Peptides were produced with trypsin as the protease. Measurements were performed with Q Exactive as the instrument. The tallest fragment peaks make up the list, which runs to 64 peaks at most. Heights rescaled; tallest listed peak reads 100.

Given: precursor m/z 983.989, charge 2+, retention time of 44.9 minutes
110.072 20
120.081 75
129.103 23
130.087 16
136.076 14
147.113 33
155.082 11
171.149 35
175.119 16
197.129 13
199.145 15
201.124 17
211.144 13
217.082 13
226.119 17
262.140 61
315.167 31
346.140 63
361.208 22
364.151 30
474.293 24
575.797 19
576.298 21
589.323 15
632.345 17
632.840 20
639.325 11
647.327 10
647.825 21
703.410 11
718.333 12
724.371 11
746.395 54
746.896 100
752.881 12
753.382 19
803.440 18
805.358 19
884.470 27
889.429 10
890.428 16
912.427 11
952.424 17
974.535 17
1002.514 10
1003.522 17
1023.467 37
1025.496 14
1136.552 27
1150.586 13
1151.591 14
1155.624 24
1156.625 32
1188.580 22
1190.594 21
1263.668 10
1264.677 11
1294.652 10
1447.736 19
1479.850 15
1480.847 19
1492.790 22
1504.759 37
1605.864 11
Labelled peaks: 110.072 imm(H); 120.081 imm(F); 217.082 b2; 226.119 int. PGA; 315.167 y4; 346.140 b3-H2O; 364.151 b3; 718.333 b7; 724.371 y14++; 752.881 y15++; 753.382 y15++ M+1; 805.358 y8; 952.424 y9; 1023.467 y10; 1136.552 y11; 1447.736 y14; 1504.759 y15
Match: DTFVGPTLIAFSHEHPGAA
Estimated probability: 0.99
Formula: C90H131N23O27
Calculated monoisotopic mass: 1965.9585 Da
Matched intensity: 32%
Residues whose order the peaks leave open: D1-T2, P6-T7, S12-H15, P16-A19